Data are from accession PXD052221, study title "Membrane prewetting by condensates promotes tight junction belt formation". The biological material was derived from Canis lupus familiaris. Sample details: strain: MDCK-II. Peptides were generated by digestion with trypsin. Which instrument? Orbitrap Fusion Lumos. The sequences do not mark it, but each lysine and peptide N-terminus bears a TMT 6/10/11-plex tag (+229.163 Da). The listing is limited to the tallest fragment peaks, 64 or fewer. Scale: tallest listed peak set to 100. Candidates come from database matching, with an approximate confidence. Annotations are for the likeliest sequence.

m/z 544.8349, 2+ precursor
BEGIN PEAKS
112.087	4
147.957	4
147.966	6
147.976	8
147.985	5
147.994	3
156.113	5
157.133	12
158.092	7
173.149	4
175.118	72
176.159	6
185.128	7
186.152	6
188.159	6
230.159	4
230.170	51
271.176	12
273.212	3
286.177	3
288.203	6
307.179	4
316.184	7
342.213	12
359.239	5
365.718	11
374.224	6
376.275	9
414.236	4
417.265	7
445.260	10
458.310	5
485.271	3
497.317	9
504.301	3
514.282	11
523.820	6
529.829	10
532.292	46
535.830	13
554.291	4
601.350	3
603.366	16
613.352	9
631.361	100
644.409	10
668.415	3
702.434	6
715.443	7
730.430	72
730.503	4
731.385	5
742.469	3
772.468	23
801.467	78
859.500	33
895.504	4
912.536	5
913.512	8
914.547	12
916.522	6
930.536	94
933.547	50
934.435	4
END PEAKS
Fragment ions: y1+ +R = 175.118 | y2+ +I = 288.203 | y3+ +A = 359.239 | y4+ +V = 458.310 | y6+ +SV = 644.409 | y7+ +A = 715.443 | y8+ +G = 772.468 | b2+ +SG = 374.224 | b3+ +A = 445.260 | b4+ +S = 532.292 | b5+ +V = 631.361 | b6+ +V = 730.430 | b7+ +A = 801.467 | b8+ +I = 914.547 | y1-NH3+ = 158.092 | y2-NH3+ = 271.176 | y3-NH3+ = 342.213 | b4-H2O+ = 514.282 | b5-H2O+ = 613.352 | a3+ = 417.265 | a4+ = 504.301 | a5+ = 603.366 | a6+ = 702.434 | p-H2O++ = 535.830 | internal AI-CO = 157.133 | internal AI = 185.128 | internal SVV = 286.177 | imm R-NH3 = 112.087 | whole tag = 230.170
Possible peptides:
#1 SGASVVAIR - almost certain, 99%
Modified residues: only the fixed ones; Chemical formula: C44[13C]4H86N13[15N]O14; Calculated monoisotopic mass: 1087.6552 Da; Error: -0.0 ppm; Explained intensity: 64%; Protein: Heterochromatin protein 1-binding protein 3 (HP1BP3, A0A8I3N1I6); Protein positions: 181-189; Observed mass: 1087.655 Da